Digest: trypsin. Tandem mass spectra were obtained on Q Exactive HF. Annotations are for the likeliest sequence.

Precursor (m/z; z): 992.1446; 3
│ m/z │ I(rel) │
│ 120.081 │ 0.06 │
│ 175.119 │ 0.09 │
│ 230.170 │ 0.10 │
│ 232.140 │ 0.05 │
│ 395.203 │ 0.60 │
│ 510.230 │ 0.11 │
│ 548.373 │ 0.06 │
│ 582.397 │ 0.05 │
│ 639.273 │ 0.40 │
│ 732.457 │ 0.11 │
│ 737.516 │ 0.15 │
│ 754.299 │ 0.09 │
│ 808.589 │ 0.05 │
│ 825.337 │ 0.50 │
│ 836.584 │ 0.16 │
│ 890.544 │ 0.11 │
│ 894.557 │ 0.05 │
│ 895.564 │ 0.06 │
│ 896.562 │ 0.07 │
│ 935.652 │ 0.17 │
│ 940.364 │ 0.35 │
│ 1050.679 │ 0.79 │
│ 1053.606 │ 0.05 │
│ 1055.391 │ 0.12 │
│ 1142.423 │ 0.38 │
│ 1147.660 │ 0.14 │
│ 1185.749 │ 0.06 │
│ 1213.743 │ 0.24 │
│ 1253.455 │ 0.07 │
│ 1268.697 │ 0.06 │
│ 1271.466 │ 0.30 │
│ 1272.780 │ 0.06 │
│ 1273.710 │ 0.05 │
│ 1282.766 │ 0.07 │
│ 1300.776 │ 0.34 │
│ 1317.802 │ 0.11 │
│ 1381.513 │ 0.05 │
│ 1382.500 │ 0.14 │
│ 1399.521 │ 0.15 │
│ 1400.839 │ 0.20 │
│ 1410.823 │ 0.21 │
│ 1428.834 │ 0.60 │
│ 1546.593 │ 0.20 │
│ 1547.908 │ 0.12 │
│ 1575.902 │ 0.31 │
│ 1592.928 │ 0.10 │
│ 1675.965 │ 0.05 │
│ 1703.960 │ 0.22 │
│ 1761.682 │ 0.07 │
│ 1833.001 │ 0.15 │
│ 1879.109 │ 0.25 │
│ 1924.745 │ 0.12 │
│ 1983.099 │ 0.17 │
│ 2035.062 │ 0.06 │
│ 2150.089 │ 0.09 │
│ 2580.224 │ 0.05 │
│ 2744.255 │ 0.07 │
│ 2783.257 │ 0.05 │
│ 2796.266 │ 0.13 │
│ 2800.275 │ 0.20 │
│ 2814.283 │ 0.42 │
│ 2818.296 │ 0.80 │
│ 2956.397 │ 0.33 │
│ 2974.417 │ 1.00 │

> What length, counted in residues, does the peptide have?
20 residues in total.

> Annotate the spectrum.
y1 +R at 175.119, y2 +G at 232.140, y3 +Y at 395.203, y4 +D at 510.230, y5 +E at 639.273, y6 +D at 754.299, y7 +A at 825.337, y8 +D at 940.364, y9 +D at 1055.391, y10 +S at 1142.423, y11 +E at 1271.466, y12 +Q at 1399.521, y13 +F at 1546.593, y15 +SQ at 1761.682, y16 +Y at 1924.745, b1 +[TMTpro]-K[TMTpro] at 737.516, b2 +V at 836.584, b3 +V at 935.652, b4 +D at 1050.679, b5 +Y at 1213.743, b6 +S at 1300.776, b7 +Q at 1428.834, b8 +F at 1575.902, b9 +Q at 1703.960, b10 +E at 1833.001, b12 +SD at 2035.062, b13 +D at 2150.089, b17 at 2580.224, y11-H2O at 1253.455, y12-H2O at 1381.513, y12-NH3 at 1382.500, b6-H2O at 1282.766, b7-H2O at 1410.823, b19-NH3 at 2783.257, a2 at 808.589, a5 at 1185.749, a6 at 1272.780, a7 at 1400.839, a8 at 1547.908, a9 at 1675.965, parent at 2974.417, imm F at 120.081

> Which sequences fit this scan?
[TMTpro]-K[TMTpro]VVDYSQFQESDDADEDYGR 99%

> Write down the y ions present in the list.
y1, y2, y3, y4, y5, y6, y7, y8, y9, y10, y11, y12, y13, y15 and y16.